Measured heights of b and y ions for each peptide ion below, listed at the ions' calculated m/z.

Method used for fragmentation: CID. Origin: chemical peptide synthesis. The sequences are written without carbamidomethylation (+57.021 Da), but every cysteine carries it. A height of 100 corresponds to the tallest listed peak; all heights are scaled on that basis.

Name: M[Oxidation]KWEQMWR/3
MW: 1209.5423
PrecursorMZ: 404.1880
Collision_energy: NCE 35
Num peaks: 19
175.12 41 y1
181.10 3 y2(2+)
231.61 2 b3(2+)
246.62 12 y3(2+)
276.14 11 b2
296.13 13 b4(2+)
310.65 12 y4(2+)
360.16 54 b5(2+)
361.20 100 y2
375.17 22 y5(2+)
425.68 17 b6(2+)
462.22 6 b3
468.21 12 y6(2+)
492.24 91 y3
518.72 6 b7(2+)
532.26 19 y7(2+)
591.26 12 b4
620.30 11 y4
719.32 11 b5

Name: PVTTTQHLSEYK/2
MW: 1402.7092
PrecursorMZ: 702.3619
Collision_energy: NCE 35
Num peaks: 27
298.18 8 b3
310.18 29 y2
399.22 3 b4
439.22 5 y3
439.74 1 b8(2+)
483.26 2 b9(2+)
500.27 4 b5
503.25 4 y8(2+)
526.25 31 y4
547.78 6 b10(2+)
553.78 5 y9(2+)
604.30 100 y10(2+)
628.33 9 b6
629.31 9 b11(2+)
639.33 20 y5
653.84 15 y11(2+)
765.39 14 b7
776.39 34 y6
878.47 23 b8
904.45 20 y7
965.51 9 b9
1005.50 25 y8
1094.55 36 b10
1106.55 24 y9
1207.60 56 y10
1257.61 14 b11
1306.66 2 y11

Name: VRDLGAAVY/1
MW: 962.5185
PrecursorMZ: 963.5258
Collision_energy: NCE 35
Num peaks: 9
371.20 24 b3
480.25 1 y5
484.29 6 b4
541.31 6 b5
593.33 1 y6
612.35 14 b6
683.38 53 b7
782.45 100 b8
864.46 6 y8

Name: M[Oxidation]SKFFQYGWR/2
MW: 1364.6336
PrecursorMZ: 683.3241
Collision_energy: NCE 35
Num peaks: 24
235.07 7 b2
355.17 2 y5(2+)
361.20 4 y2
363.17 7 b3
418.22 23 y3
428.71 11 y6(2+)
474.72 2 b7(2+)
502.24 6 y7(2+)
503.23 1 b8(2+)
510.24 14 b4
566.29 50 y8(2+)
581.28 33 y4
596.27 3 b9(2+)
609.81 17 y9(2+)
657.31 11 b5
709.34 31 y5
785.37 7 b6
856.41 83 y6
948.43 5 b7
1003.48 100 y7
1005.45 6 b8
1131.57 10 y8
1191.53 4 b9
1218.61 4 y9

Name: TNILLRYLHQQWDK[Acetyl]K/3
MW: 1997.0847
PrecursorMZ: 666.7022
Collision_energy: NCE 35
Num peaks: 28
216.10 6 b2
317.22 34 y2
329.18 4 b3
432.25 2 y3
437.76 2 b7(2+)
442.27 2 b4
506.25 7 y7(2+)
555.35 2 b5
562.83 13 b9(2+)
618.32 12 y4
626.86 8 b10(2+)
644.33 3 y9(2+)
690.89 10 b11(2+)
711.45 3 b6
722.38 7 y10(2+)
746.38 7 y5
778.92 19 y11(2+)
783.93 2 b12(2+)
835.46 45 y12(2+)
841.44 100 b13(2+)
874.51 12 b7
892.00 16 y13(2+)
926.50 14 b14(2+)
949.03 3 y14(2+)
987.60 13 b8
1011.50 6 y7
1124.58 9 y8
1252.72 1 b10

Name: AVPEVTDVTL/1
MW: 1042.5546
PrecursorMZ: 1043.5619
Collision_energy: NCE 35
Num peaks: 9
397.21 2 b4
496.28 7 b5
548.29 2 y5
597.32 6 b6
647.36 3 y6
712.35 31 b7
811.42 100 b8
873.46 93 y8
912.47 42 b9

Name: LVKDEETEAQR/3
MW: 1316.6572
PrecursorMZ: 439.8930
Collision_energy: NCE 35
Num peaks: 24
175.12 4 y1
187.61 2 y3(2+)
213.16 26 b2
252.13 3 y4(2+)
303.18 41 y2
341.25 1 b3
357.69 24 b6(2+)
367.18 1 y6(2+)
374.21 77 y3
408.21 33 b7(2+)
456.28 3 b4
472.73 31 b8(2+)
489.21 1 y8(2+)
503.26 47 y4
508.25 8 b9(2+)
553.26 100 y9(2+)
572.28 3 b10(2+)
585.32 7 b5
602.79 38 y10(2+)
604.30 23 y5
714.37 24 b6
733.35 2 y6
815.41 7 b7
944.46 2 b8

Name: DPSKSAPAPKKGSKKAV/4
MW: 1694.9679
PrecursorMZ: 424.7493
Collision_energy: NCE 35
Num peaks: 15
314.87 14 y9(3+)
342.17 14 b7(2+)
370.90 100 y11(3+)
377.69 21 b8(2+)
394.58 14 y12(3+)
460.59 14 b14(3+)
466.29 21 y14(3+)
471.81 79 y9(2+)
495.30 79 y15(3+)
507.33 21 y10(2+)
526.97 21 b16(3+)
527.65 36 y16(3+)
555.85 36 y11(2+)
586.28 14 b6
634.89 14 y13(2+)